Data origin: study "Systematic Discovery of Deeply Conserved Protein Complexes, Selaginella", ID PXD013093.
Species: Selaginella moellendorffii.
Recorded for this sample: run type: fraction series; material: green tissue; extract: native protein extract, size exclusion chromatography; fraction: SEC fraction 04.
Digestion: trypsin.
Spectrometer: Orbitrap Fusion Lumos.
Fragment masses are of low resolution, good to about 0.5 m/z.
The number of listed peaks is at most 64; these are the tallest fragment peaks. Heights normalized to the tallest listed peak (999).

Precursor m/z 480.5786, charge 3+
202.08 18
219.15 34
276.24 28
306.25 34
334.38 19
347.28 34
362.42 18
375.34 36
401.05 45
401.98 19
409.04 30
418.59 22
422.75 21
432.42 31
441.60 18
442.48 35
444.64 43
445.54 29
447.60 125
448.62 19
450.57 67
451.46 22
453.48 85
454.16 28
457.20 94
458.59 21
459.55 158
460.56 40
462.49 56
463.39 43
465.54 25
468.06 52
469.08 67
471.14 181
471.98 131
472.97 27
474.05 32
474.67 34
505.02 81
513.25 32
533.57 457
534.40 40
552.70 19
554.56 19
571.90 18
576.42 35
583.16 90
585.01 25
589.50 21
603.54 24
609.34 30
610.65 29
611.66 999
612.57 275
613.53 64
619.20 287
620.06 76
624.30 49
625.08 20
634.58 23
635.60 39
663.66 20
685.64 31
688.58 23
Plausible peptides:
#1 AM[Oxidation]GVGGPQHFGLPR 95%
Modifications: oxidation on M2
Molecular formula: C63H98N20O17S
Calculated mass: 1438.7140 Da
Intensity explained: 42%
Backbone bonds with an ion: 5 of 13
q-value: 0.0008
Fragment annotation:
202.08 18 unassigned
219.15 34 b2
276.24 28 b3
306.25 34 unassigned
334.38 19 unassigned
347.28 34 unassigned
362.42 18 unassigned
375.34 36 unassigned
401.05 45 unassigned
401.98 19 unassigned
409.04 30 unassigned
418.59 22 unassigned
422.75 21 unassigned
432.42 31 unassigned
441.60 18 unassigned
442.48 35 unassigned
444.64 43 unassigned
445.54 29 unassigned
447.60 125 unassigned
448.62 19 unassigned
450.57 67 unassigned
451.46 22 unassigned
453.48 85 unassigned
454.16 28 unassigned
457.20 94 y13 3+
458.59 21 unassigned
459.55 158 unassigned
460.56 40 unassigned
462.49 56 unassigned
463.39 43 unassigned
465.54 25 unassigned
468.06 52 unassigned
469.08 67 unassigned
471.14 181 b6-H2O
471.98 131 unassigned
472.97 27 unassigned
474.05 32 unassigned
474.67 34 unassigned
505.02 81 y9 2+
513.25 32 unassigned
533.57 457 y10 2+
534.40 40 unassigned
552.70 19 unassigned
554.56 19 unassigned
571.90 18 unassigned
576.42 35 unassigned
583.16 90 y11 2+
585.01 25 unassigned
589.50 21 unassigned
603.54 24 unassigned
609.34 30 unassigned
610.65 29 unassigned
611.66 999 y12 2+
612.57 275 unassigned
613.53 64 unassigned
619.20 287 unassigned
620.06 76 unassigned
624.30 49 unassigned
625.08 20 unassigned
634.58 23 unassigned
635.60 39 unassigned
663.66 20 unassigned
685.64 31 unassigned
688.58 23 unassigned